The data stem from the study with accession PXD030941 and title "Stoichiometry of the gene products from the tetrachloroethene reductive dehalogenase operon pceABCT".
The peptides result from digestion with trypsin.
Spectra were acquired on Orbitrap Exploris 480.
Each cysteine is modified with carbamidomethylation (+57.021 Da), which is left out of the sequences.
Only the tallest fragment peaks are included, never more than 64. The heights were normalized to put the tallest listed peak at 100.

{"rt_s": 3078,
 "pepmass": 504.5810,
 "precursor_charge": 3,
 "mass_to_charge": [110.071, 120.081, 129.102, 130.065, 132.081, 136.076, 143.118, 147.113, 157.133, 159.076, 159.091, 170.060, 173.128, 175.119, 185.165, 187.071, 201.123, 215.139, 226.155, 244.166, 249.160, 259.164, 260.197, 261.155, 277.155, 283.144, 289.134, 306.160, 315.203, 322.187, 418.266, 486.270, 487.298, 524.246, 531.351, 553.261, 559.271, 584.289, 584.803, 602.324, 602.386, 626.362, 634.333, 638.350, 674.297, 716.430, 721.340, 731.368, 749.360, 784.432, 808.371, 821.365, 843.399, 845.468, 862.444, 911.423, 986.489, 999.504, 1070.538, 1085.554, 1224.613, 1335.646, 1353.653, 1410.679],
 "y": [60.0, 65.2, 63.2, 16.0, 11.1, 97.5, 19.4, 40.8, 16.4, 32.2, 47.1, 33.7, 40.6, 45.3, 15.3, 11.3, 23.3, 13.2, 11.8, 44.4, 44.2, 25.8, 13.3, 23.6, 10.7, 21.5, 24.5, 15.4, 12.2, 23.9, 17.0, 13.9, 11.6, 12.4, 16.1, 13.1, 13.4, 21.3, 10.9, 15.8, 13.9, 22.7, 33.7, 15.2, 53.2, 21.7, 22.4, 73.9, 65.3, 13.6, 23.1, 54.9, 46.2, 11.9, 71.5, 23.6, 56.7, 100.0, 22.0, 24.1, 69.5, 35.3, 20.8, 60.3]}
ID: TGEGPAHLDMNITR [99%]
Elemental formula: C62H102N20O22S | Error: +0.9 ppm | Explained intensity: 32% | Backbone bonds with an ion: 9 of 13 | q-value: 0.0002 | Measured neutral mass: 1510.721 Da | Order not shown by the fragments: G4-P5, M10-T13
Interpreted peaks: 110.07 = imm H, 159.08 = b2, 175.12 = y1, 322.19 = int. AHL, 486.27 = y4-NH3, 634.33 = y5, 749.36 = y6, 862.44 = y7, 999.50 = y8, 1070.54 = y9, 1224.61 = y11, 1335.65 = y12-H2O, 1353.65 = y12, 1410.68 = y13